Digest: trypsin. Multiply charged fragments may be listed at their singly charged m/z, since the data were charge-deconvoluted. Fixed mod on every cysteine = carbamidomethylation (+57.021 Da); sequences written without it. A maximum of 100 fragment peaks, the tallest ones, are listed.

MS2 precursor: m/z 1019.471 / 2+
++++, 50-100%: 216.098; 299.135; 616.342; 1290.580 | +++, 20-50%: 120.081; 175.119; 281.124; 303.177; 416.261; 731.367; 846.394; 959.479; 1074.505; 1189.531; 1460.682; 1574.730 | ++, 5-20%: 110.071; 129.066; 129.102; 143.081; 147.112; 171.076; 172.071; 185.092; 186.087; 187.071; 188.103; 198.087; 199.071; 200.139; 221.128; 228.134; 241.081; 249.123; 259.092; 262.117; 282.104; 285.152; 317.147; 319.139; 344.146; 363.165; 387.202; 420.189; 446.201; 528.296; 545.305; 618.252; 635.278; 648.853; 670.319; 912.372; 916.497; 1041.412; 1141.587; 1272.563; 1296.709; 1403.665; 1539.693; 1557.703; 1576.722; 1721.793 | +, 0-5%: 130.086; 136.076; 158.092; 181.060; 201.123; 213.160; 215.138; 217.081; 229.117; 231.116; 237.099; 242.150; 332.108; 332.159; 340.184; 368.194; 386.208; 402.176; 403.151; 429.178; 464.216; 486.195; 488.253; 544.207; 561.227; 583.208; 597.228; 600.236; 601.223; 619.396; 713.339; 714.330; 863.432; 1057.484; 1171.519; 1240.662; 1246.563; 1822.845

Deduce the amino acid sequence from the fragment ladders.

The precursor's neutral mass is 2036.927 Da, given m/z 1019.471 and charge 2+.

Start at 19.018 (water plus a proton) and follow the y series from the C-terminus:
y1 175.119: +156.101 = R
y2 303.177: +128.058 = Q
y3 416.261: +113.084 = L/I
y4 545.305: +129.044 = E
y5 616.342: +71.037 = A
y6 731.367: +115.025 = D
y7 846.394: +115.027 = D
y8 959.479: +113.085 = L/I
y9 1074.505: +115.026 = D
y10 1189.531: +115.026 = D
y11 1290.580: +101.049 = T
y12 1403.665: +113.085 = L/I
y13 1460.682: +57.017 = G
y14 1574.730: +114.048 = N
y15 1721.793: +147.063 = F
y16 1822.845: +101.052 = T
Last y -> MH+ (whole peptide): 215.09 = possibly N + T, or Q + S

b series, read from the N-terminus, beginning at a proton (1.007):
b2 216.098: +215.091 = possibly N + T, or Q + S
b3 317.147: +101.049 = T
b4 464.216: +147.069 = F
b6 635.278: +171.062 = possibly G + N

So far the sequence reads [215.091 Da]TFNGLTDDLDDAELQR, with masses in place of the unread parts. L stands for leucine or isoleucine, which have the same mass.

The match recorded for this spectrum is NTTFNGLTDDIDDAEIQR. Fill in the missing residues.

NT accounts for the 215.091 gap (calc. 215.091).
Peptide mass: 2036.929 Da (calculated).

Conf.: 0.99
Ion assignments: y11 at 1290.580 | b2 at 216.098 | y5 at 616.342 | b3-18 at 299.135 | y6 at 731.367 | y8 at 959.479 | y9 at 1074.505 | y13 at 1460.682 | y10 at 1189.531 | y7 at 846.394 | y1 at 175.119 | y3 at 416.261 | y14 at 1574.730 | imm(F) at 120.081 | y2 at 303.177 | y12 at 1403.665 | a2 at 188.103 | internal TF-28 at 221.128 | internal DDI at 344.146 | b4-18 at 446.201 | b6-17 at 618.252 | b2-18 at 198.087 | y4 at 545.305 | y14-17 at 1557.703 | internal FNG at 319.139 | y15 at 1721.793 | b3 at 317.147 | internal TF at 249.123 | internal FN at 262.117 | b2-17 at 199.071 | y11-18 at 1272.563 | internal NG at 172.071 | internal TFNG at 420.189 | internal DA at 187.071 | internal TFN at 363.165 | b6 at 635.278 | y10-18 at 1171.519 | b5-17 at 561.227 | internal DI-28 at 201.123 | y1-17 at 158.092 | b4 at 464.216 | internal TD at 217.081 | y9-17 at 1057.484 | internal DI at 229.117 | internal TDD at 332.108 | internal IQ at 242.150 | internal LT at 215.138 | y16 at 1822.845